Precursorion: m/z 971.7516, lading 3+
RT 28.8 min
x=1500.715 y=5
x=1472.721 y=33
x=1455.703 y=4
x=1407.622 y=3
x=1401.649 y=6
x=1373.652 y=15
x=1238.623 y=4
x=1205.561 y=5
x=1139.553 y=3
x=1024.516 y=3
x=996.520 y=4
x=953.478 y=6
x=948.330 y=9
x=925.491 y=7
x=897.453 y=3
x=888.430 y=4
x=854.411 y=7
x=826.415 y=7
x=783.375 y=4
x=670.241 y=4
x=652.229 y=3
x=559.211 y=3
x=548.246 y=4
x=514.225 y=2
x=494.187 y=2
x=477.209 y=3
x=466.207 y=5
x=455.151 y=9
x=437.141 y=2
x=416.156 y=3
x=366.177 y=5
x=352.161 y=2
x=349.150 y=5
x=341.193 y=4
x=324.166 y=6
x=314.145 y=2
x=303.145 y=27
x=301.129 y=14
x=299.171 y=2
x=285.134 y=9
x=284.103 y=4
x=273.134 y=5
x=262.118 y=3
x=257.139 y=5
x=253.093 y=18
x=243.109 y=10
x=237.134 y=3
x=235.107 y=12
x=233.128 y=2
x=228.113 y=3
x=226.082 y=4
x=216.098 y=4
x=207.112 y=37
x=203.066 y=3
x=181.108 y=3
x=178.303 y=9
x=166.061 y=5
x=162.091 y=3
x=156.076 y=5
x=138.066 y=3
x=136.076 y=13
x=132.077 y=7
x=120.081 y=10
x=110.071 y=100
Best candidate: SFNQAPSRPSSGGGAVHDSDSQYDYHF (probable, 90%)
Formula: C125H173N37O45
Mass error: -1.9 ppm
Intensity explained: 71%
Backbone bonds with an ion: 9 of 26
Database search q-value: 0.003
From protein: DnaJ homolog subfamily C member 10 (O3P69_013691, A0AAW0SR35)
Residues: 97-123
Precursor neutral mass: 2912.233 Da
Stretches of unproven order: S1-F2, P6-R8, P9-A15, H17-D24, H26-F27
Marked peaks:
| m/z | ion |
|---|---|
| 303.145 | y2 |
| 466.207 | y3 |
| 235.107 | b2 |
| 349.150 | b3 |
| 477.209 | b4 |
| 548.246 | b5 |
| 888.430 | b8 |
| 1401.649 | b15 |
| 1500.715 | b16 |
| 285.134 | y2-H2O |
| 207.112 | a2 |
| 1373.652 | a15 |
| 1472.721 | a16 |
| 203.066 | int DS |
| 216.098 | int SQ |
| 237.134 | int VH |
| 243.109 | int NQ |
| 253.093 | int HD |
| 262.118 | int FN |
| 273.134 | int YH-CO |
| 301.129 | int YH |
| 314.145 | int NQA |
| 341.193 | int PSR |
| 352.161 | int VHD |
| 416.156 | int DYH |
| 455.151 | int HDSD |
| 494.187 | int DSQY |
| 110.071 | Imm-H |
| 120.081 | Imm-F |
| 136.076 | Imm-Y |

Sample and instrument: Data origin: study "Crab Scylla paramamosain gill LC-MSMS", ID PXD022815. The sample analysed here came from Scylla paramamosain. The protease here was trypsin. For these measurements the instrument was Orbitrap Fusion Lumos and fragmentation was done by HCD.